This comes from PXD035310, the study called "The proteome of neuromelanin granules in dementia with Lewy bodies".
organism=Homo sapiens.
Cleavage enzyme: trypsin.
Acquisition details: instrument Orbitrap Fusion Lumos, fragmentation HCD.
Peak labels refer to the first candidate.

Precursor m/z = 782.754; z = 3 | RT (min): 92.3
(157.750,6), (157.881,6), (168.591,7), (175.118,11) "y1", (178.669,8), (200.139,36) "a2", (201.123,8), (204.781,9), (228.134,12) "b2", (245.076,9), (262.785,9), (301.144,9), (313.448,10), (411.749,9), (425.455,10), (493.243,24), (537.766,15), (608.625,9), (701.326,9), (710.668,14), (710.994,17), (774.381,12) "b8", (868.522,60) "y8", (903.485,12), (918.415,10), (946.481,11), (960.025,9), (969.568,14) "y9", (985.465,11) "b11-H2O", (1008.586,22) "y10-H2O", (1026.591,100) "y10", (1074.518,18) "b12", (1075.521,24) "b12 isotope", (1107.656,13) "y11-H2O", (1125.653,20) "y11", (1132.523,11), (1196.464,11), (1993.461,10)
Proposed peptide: (cam)-AVIGM(ox)TAGATGAFVGTPAEVALIR
Estimated confidence: 35%
Next best: n/a
Neutral mass: 2345.240 Da